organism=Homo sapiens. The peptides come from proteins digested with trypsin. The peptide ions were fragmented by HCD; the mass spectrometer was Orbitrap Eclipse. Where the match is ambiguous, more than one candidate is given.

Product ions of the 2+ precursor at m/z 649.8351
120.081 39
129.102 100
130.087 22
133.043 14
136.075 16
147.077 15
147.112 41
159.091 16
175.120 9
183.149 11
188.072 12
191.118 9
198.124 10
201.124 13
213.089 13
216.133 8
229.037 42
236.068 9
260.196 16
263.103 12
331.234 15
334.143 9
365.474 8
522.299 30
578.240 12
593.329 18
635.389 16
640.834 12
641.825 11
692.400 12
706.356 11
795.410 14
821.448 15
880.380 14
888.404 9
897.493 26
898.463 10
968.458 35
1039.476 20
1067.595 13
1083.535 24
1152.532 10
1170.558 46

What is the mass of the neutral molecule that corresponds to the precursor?
From (m/z − 1.00728) × 2 we get 1297.656 Da.

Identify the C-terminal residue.
Lysine, K.

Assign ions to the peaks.
120.081 is immonium F | 129.102 is y1-H2O | 130.087 is y1-NH3 | 147.112 is y1 | 198.124 is b2-H2O | 216.133 is b2 | 260.196 is y2 | 331.234 is y3 | 593.329 is y5 | 640.834 is prec-H2O++ | 692.400 is y6 | 821.448 is y7 | 1039.476 is b9 | 1083.535 is y9 | 1170.558 is y10

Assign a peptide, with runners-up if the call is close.
KSDFEVFDALK (confidence 99%)

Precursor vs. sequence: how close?
m/z calculated: 649.8350. Resulting error: +0.2 ppm.